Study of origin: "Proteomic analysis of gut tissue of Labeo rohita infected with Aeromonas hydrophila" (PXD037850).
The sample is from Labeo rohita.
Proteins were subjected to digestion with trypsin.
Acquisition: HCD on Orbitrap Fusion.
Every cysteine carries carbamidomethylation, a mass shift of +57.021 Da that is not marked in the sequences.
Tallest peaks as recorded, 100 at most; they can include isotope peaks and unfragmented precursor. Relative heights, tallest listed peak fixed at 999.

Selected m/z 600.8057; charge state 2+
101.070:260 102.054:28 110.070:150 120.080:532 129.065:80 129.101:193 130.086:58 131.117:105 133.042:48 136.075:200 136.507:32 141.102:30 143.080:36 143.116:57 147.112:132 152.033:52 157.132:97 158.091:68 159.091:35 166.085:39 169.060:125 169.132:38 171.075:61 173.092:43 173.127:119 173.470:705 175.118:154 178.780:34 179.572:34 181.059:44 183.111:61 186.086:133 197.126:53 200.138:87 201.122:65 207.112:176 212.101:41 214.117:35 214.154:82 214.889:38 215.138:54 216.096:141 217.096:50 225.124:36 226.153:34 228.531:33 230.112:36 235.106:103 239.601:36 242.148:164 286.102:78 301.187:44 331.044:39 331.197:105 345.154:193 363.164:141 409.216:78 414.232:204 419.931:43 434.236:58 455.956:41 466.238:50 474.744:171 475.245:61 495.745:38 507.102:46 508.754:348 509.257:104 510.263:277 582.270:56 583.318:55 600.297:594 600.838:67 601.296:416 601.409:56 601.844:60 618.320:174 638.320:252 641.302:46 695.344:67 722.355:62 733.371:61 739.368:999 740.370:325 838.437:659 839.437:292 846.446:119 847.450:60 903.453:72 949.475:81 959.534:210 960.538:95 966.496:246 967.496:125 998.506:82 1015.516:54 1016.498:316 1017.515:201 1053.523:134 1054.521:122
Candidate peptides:
* FSQVTQTSFR (prob. 99%)
Modified residues: none
Calculated mass: 1199.5935 Da
Explained intensity: 41%
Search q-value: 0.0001
Protein: Collagen alpha-1(XII) chain (ROHU_008913, A0A498M2L1)
Residues: 1723-1732
Organism: Labeo rohita
Measured neutral mass: 1199.597 Da
Residues whose order the peaks leave open: S8-F9
Explained peaks:
101.070,imm(Q)
120.080,imm(F)
158.091,y1-NH3+
175.118,y1+
207.112,a2+
217.096,b2-H2O+
235.106,b2+
345.154,b3-H2O+
363.164,b3+
409.216,y3+
474.744,y8-H2O++
475.245,y8-H2O++ iso1
510.263,y4+
638.320,y5+
739.368,y6+
740.370,y6+ iso1
838.437,y7+
839.437,y7+ iso1
949.475,y8-NH3+
966.496,y8+
967.496,y8+ iso1
1053.523,y9+
1054.521,y9+ iso1